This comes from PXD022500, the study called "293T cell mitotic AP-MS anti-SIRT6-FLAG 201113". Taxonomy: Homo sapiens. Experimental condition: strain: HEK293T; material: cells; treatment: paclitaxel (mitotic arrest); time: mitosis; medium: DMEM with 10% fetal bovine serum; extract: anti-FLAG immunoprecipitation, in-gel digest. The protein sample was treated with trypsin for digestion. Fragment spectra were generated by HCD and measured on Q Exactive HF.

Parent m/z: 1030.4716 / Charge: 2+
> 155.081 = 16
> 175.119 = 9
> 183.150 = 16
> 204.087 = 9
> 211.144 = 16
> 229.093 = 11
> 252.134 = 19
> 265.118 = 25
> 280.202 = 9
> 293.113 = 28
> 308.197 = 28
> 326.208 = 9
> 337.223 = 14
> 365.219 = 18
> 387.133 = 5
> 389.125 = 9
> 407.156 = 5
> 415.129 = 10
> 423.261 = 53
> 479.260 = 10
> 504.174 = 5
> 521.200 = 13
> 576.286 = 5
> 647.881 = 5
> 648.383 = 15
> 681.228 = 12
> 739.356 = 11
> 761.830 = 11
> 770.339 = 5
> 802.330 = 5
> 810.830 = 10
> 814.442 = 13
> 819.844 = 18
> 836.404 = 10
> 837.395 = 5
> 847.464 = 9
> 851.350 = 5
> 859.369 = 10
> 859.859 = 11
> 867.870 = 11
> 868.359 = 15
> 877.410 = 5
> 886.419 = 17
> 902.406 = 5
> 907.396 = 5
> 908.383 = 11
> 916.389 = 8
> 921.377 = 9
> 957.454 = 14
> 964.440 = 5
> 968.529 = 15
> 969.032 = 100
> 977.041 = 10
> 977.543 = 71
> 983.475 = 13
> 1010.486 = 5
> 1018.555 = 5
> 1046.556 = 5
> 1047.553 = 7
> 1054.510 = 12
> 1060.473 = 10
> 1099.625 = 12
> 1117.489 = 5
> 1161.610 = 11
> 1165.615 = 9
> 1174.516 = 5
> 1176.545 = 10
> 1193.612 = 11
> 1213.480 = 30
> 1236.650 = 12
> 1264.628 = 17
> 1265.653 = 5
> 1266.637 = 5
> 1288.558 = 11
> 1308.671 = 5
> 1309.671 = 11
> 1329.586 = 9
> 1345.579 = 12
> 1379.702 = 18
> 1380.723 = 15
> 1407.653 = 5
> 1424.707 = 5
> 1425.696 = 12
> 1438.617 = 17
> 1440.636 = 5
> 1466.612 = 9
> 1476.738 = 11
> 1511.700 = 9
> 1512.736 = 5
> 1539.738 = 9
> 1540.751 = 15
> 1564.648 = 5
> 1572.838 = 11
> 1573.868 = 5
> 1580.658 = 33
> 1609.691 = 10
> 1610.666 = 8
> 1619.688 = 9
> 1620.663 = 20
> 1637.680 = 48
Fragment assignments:
y4 423.261
b14 1637.680
b13 1580.658
b9 1213.480
y3-H2O 308.197
b2 293.113
a2 265.118
b14-NH3 1620.663
int GPP 252.134
int GPPL 365.219
a12 1438.617
y2-H2O 211.144
y14 iso1 1540.751
b4 521.200
b15++ 867.870
a14 1609.691
b14-NH3++ 810.830
b12 1466.612
y14 1539.738
b14-H2O 1619.688
y3 326.208
y9 847.464
b16++ 916.389
b16-H2O++ 907.396
b4-NH3 504.174
b3 407.156
Candidates, best first:
- YENNC[+71.0371]AFYHPGVNGPPLP	70%
Measured neutral mass: 2058.929 Da